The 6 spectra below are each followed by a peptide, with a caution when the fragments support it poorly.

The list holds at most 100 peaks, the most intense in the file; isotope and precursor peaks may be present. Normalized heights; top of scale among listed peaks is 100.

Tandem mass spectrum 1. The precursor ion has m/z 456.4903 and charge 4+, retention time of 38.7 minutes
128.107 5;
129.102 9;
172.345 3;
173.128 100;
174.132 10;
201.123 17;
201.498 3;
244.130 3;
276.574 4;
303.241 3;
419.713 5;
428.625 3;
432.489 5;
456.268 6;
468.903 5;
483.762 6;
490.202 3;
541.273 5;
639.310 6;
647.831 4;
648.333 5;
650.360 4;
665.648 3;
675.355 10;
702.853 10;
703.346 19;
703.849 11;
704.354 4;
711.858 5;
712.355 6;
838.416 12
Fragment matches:
675.36  y(6)
838.42  y(7) +Y
419.71  y(7)²⁺
483.76  y(8)²⁺ +K
541.27  y(9)²⁺ +N[Deamidated]
647.83  y(11)²⁺ +NV
711.86  y(12)²⁺ +Q
201.12  b(2) +SI
129.10  y(1)-H2O
639.31  y(11)-NH3²⁺
702.85  y(12)-H2O²⁺
703.35  y(12)-NH3²⁺
173.13  a(2)
244.13  int. N[Deamidated]K
174.13  a(2)+i
648.33  y(11)²⁺+i
703.85  y(12)-NH3²⁺+i
704.35  y(12)-NH3²⁺+2i
712.36  y(12)²⁺+i
Peptide: SITVQNVN[Deamidated]KYGNNSRK - high; alternatively SITVQN[Deamidated]VNKYGNNSRK - very low
The doubt is over which residue is modified.
Calculated monoisotopic mass: 1821.9333 Da

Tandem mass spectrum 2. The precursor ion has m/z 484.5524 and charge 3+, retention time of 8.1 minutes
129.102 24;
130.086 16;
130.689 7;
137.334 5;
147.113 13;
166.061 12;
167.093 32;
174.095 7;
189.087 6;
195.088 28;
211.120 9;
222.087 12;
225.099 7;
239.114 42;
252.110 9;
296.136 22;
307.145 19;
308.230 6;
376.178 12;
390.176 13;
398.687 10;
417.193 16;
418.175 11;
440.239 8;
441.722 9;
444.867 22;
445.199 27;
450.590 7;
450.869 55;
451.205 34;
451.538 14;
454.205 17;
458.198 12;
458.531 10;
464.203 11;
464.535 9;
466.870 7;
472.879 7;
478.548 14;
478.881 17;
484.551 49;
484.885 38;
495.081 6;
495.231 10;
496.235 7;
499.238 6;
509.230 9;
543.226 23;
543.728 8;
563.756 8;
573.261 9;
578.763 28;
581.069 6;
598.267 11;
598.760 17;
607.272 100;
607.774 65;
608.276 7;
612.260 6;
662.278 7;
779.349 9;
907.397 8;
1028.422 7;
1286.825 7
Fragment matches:
147.11  y(1) +K
307.15  y(2) +C[Carbamidomethyl]
441.72  y(6)²⁺
499.24  y(7)²⁺ +D
563.76  y(8)²⁺ +E
607.27  y(9)²⁺ +S
450.87  y(10)³⁺ +H
239.11  b(2) +TH
509.23  b(8)²⁺
573.26  b(9)²⁺ +Q
129.10  y(1)-H2O
130.09  y(1)-NH3
417.19  y(3)-H2O
418.18  y(3)-NH3
612.26  y(4)-NH3
598.27  y(9)-H2O²⁺
598.76  y(9)-NH3²⁺
211.12  a(2)
478.55  precursor-H2O³⁺
478.88  precursor-NH3³⁺
484.55  precursor³⁺
451.21  y(10)³⁺+i
451.54  y(10)³⁺+2i
484.89  precursor³⁺+i
607.77  y(9)²⁺+i
608.28  y(9)²⁺+2i
Peptide: THSEDRPH[Carbamidomethyl]QC[Carbamidomethyl]K - moderate

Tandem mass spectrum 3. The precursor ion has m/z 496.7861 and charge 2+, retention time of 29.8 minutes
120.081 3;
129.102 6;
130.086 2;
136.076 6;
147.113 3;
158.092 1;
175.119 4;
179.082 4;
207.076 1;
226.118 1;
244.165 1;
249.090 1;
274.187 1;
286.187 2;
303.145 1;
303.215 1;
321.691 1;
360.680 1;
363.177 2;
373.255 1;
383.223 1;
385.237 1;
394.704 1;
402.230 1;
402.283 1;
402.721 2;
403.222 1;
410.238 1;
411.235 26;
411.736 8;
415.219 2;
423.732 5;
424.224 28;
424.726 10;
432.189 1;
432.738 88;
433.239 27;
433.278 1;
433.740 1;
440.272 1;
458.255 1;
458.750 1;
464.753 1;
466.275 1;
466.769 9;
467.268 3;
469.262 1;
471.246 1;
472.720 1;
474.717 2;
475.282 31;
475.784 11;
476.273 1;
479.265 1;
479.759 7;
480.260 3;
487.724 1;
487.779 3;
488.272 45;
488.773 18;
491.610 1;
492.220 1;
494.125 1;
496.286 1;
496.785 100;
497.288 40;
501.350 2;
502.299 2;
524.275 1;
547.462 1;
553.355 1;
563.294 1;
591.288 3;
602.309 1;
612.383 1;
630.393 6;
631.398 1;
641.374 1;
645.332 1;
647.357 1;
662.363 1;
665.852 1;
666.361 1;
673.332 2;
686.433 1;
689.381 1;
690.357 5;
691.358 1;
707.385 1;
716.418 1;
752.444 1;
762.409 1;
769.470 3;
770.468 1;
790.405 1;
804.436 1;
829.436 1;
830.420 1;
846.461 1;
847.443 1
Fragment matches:
147.11  y(1) +K
303.22  y(2) +R
402.28  y(3) +V
501.35  y(4) +V
630.39  y(5) +E
207.08  b(1) +[Carbamyl]-Y
363.18  b(2) +R
492.22  b(3) +E
591.29  b(4) +V
690.36  b(5) +V
846.46  b(6) +R
423.73  b(6)²⁺
129.10  y(1)-H2O
130.09  y(1)-NH3
286.19  y(2)-NH3
612.38  y(5)-H2O
769.47  y(6)-NH3
385.24  y(6)-NH3²⁺
673.33  b(5)-NH3
829.44  b(6)-NH3
415.22  b(6)-NH3²⁺
179.08  a(1)
563.29  a(4)
662.36  a(5)
487.78  precursor-H2O²⁺
488.27  precursor-NH3²⁺
496.79  precursor²⁺
136.08  imm(Y)
488.77  precursor-NH3²⁺+i
497.29  precursor²⁺+i
631.40  y(5)+i
691.36  b(5)+i
770.47  y(6)-NH3+i
Peptide: [Carbamyl]-YREVVRK - high
Calculated monoisotopic mass: 991.5563 Da

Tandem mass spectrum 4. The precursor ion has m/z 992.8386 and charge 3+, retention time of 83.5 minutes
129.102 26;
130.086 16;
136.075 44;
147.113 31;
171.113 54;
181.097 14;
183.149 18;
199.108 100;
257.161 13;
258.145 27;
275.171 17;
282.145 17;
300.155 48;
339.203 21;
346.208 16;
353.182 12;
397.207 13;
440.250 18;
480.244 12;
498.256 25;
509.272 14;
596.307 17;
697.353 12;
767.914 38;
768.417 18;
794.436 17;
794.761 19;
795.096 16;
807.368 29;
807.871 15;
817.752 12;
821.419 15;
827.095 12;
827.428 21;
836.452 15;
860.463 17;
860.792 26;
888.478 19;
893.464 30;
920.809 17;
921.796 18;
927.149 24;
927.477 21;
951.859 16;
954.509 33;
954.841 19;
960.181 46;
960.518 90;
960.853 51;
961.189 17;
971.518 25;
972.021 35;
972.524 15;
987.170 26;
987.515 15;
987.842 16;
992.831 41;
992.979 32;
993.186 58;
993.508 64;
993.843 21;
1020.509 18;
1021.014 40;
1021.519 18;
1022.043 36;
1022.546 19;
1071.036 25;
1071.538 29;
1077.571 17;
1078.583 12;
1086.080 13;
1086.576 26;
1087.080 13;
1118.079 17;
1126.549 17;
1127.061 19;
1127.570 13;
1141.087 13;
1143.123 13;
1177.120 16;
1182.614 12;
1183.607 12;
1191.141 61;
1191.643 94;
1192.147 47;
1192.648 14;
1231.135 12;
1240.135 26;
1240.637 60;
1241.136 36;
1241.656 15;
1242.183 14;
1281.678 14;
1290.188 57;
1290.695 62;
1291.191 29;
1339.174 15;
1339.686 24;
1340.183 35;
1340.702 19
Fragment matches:
147.11  y(1) +K
275.17  y(2) +Q
346.21  y(3) +A
509.27  y(4) +Y
596.31  y(5) +S
697.35  y(6) +T
767.91  y(14)²⁺
1020.51  y(18)²⁺
1071.04  y(19)²⁺ +T
1240.14  y(22)²⁺ +PLQ
1339.17  y(24)²⁺ +PT
199.11  b(2) +TP
300.16  b(3) +T
397.21  b(4) +P
498.26  b(5) +T
836.45  b(8) +PLQ
129.10  y(1)-H2O
130.09  y(1)-NH3
257.16  y(2)-H2O
258.15  y(2)-NH3
971.52  y(18)-H3PO4²⁺
1022.04  y(19)-H3PO4²⁺
1086.08  y(20)-H3PO4²⁺
1126.55  y(20)-NH3²⁺
1191.14  y(22)-H3PO4²⁺
1231.14  y(22)-H2O²⁺
1290.19  y(24)-H3PO4²⁺
181.10  b(2)-H2O
282.15  b(3)-H2O
480.24  b(5)-H2O
171.11  a(2)
960.18  precursor-H3PO4³⁺
987.17  precursor-NH3³⁺
339.20  int. PLQ
440.25  int. TPLQ
136.08  imm(Y)
768.42  y(14)²⁺+i
960.52  precursor-H3PO4³⁺+i
960.85  precursor-H3PO4³⁺+2i
961.19  precursor-H3PO4³⁺+3i
972.02  y(18)-H3PO4²⁺+i
972.52  y(18)-H3PO4²⁺+2i
1021.01  y(18)²⁺+i
1021.52  y(18)²⁺+2i
1022.55  y(19)-H3PO4²⁺+i
1071.54  y(19)²⁺+i
1086.58  y(20)-H3PO4²⁺+i
1087.08  y(20)-H3PO4²⁺+2i
1127.06  y(20)-NH3²⁺+i
1127.57  y(20)-NH3²⁺+2i
1191.64  y(22)-H3PO4²⁺+i
1192.15  y(22)-H3PO4²⁺+2i
1192.65  y(22)-H3PO4²⁺+3i
1240.64  y(22)²⁺+i
1241.14  y(22)²⁺+2i
1290.70  y(24)-H3PO4²⁺+i
1291.19  y(24)-H3PO4²⁺+2i
1339.69  y(24)²⁺+i
1340.18  y(24)²⁺+2i
Peptide: TPTPTPLQTPLQS[Phospho]PVRTSSPITSYAQK - high
Calculated monoisotopic mass: 2975.5005 Da

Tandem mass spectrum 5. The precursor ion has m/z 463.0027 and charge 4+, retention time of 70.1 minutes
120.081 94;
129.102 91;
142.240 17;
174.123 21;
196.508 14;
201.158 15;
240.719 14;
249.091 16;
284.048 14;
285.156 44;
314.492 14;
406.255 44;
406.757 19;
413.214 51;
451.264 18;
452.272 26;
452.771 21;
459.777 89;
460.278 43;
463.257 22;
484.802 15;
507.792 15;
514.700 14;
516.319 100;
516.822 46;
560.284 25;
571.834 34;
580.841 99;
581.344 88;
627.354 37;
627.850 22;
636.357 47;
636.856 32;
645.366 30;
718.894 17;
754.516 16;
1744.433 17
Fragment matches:
459.78  y(8)²⁺
516.32  y(9)²⁺ +L
580.84  y(10)²⁺ +E
645.37  y(11)²⁺ +E
718.89  y(12)²⁺ +F
285.16  b(2) +[Carbamidomethyl]-VQ
413.21  b(3) +Q
560.28  b(4) +F
451.26  y(8)-NH3²⁺
571.83  y(10)-H2O²⁺
636.36  y(11)-H2O²⁺
129.10  a(1)
120.08  imm(F)
460.28  y(8)²⁺+i
516.82  y(9)²⁺+i
581.34  y(10)²⁺+i
636.86  y(11)-H2O²⁺+i
Peptide: [Carbamidomethyl]-VQQFEELASRVTRTK - low

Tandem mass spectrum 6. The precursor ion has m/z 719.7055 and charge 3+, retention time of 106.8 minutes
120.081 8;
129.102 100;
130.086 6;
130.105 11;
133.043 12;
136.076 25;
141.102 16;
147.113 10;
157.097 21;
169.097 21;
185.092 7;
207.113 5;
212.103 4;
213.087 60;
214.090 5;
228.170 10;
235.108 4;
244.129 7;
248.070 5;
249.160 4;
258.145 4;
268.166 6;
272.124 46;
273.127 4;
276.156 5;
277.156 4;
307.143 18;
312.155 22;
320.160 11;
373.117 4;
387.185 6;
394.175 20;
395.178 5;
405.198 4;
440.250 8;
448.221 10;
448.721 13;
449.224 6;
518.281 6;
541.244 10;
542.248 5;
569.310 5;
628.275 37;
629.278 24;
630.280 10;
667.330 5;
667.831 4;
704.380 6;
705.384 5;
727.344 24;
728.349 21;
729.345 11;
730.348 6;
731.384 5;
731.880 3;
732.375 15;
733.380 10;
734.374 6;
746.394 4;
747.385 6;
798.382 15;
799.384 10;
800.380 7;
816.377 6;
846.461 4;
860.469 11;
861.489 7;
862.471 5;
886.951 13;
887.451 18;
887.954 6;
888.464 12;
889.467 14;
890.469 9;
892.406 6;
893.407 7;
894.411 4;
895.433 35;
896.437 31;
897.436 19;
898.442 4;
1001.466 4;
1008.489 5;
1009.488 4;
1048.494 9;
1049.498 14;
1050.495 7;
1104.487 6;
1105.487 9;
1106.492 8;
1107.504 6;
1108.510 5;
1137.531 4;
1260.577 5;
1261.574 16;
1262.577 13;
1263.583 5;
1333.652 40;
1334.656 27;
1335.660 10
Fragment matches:
147.11  y(1) +K
276.16  y(2) +E
405.20  y(3) +E
518.28  y(4) +I
746.39  y(6) +EV
1008.49  y(8) +FD
1137.53  y(9) +E
1333.65  y(11) +PV
667.33  y(11)²⁺
731.38  y(12)²⁺ +K
886.95  y(15)²⁺ +PDV
272.12  b(2) +[Carbamyl]-DI
129.10  y(1)-H2O
130.09  y(1)-NH3
258.15  y(2)-H2O
387.19  y(3)-H2O
244.13  a(2)
120.08  imm(F)
130.11  y(1)-H2O+i
273.13  b(2)+i
667.83  y(11)²⁺+i
731.88  y(12)²⁺+i
887.45  y(15)²⁺+i
887.95  y(15)²⁺+2i
1009.49  y(8)+i
1334.66  y(11)+i
1335.66  y(11)+2i
Peptide: [Carbamyl]-DIIPDVKPVEFDEVIEEK - high
Calculated monoisotopic mass: 2156.0889 Da

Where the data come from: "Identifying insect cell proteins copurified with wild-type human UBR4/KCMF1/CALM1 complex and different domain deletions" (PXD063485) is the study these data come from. The sample comes from Trichoplusia ni. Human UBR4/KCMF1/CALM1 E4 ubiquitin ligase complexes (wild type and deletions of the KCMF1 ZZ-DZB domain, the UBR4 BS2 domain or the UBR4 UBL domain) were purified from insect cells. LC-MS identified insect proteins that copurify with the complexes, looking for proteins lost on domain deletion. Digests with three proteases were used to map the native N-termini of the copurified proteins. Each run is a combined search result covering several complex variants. Sample conditions: strain: High Five cells; material: purified recombinant human UBR4/KCMF1/CALM1 complex with copurified insect proteins; extract: HisTrap affinity and size-exclusion purification. The peptides come from proteins digested with trypsin. The mass spectrometer used was Orbitrap Exploris 480, with HCD as the fragmentation method.